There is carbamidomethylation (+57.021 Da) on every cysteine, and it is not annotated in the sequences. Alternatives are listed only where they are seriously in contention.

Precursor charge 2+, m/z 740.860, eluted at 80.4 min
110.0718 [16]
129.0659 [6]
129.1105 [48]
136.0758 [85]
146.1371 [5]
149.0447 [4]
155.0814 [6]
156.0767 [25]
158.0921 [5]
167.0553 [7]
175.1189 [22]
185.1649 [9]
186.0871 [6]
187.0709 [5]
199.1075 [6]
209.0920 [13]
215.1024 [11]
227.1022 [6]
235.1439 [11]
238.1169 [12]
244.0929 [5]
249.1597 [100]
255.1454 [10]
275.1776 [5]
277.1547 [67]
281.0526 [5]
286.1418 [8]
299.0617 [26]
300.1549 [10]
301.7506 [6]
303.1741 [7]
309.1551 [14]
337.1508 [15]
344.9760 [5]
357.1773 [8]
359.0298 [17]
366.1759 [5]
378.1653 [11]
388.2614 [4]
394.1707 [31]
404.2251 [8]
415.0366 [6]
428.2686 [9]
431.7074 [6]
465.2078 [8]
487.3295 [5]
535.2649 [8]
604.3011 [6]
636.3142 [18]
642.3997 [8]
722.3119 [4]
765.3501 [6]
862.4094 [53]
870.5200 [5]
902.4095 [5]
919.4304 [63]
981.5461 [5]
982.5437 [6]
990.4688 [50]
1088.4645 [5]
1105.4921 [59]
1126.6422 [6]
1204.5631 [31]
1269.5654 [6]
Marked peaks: int(AG) at 129.0659, immonium Y at 136.0758, int(GP) at 155.0814, y1-NH3 at 158.0921, y1 at 175.1189, int(DA) at 187.0709, int(PE-CO) at 199.1075, int(PE-H2O) at 209.0920, int(VD) at 215.1024, int(PE) at 227.1022, int(DAG) at 244.0929, a2 at 249.1597, b2 at 277.1547, int(VDA) at 286.1418, y2 at 303.1741, int(YVD) at 378.1653, y3 at 404.2251, y7²⁺ at 431.7074, y4 at 535.2649, y5 at 636.3142, y6 at 765.3501, y7 at 862.4094, y8-NH3 at 902.4095, y8 at 919.4304, y9 at 990.4688, y10-NH3 at 1088.4645, y10 at 1105.4921, y11 at 1204.5631
Candidates:
  LYVDAGPETMTQR (almost certain, 99%)
PTMs: none
Chemical formula: C63H101N17O22S
Intensity explained: 64%
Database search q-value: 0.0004
Protein: Adenylate kinase isoenzyme 1 (AK1, P00568)
Position in protein: 116-128
Neutral mass: 1479.705 Da
Specificity: one end was not made by the enzyme

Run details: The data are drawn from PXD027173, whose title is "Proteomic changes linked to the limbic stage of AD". Source species: Homo sapiens. Recorded for this sample: material: brain tissue, entorhinal cortex; clinical group: Alzheimer's disease (Braak stage III-IV); extract: NAS-d3 chemical acetylation, unenriched peptides (global proteome and acetylome). Enzyme used for proteolysis: trypsin. Fragmentation by HCD; spectra measured on Q Exactive HF.